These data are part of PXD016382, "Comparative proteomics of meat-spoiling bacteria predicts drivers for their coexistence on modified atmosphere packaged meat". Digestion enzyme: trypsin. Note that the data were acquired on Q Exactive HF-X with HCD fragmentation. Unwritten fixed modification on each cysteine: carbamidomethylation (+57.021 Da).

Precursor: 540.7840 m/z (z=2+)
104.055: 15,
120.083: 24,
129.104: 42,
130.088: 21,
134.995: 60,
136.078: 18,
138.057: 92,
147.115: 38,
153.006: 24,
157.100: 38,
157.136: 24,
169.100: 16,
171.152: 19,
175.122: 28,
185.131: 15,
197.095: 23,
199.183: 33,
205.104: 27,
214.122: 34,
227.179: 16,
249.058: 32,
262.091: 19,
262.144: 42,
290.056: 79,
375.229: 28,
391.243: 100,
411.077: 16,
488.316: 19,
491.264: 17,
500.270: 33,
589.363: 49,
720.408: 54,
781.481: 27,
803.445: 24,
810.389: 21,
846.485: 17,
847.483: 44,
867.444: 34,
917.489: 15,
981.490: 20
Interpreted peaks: 147.115 -> y1+; 262.144 -> y2+; 375.229 -> y3+; 488.316 -> y4+; 589.363 -> y5+; 720.408 -> y6+; 867.444 -> y7+; 981.490 -> y8+; 214.122 -> b2+; 129.104 -> y1-H2O+; 130.088 -> y1-NH3+; 803.445 -> y7-CH4SO+; 917.489 -> y8-CH4SO+; 197.095 -> b2-NH3+; 104.055 -> imm(M)
Ranking:
1) VNM[Oxidation]MTLLDK 95%
Modifications: oxidation on M3
Precursor error: +16.6 ppm
Matched intensity: 35%
Bonds covered: 8 of 8
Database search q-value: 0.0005
Taxon: Brochothrix thermosphacta
Residues the ladder does not order: none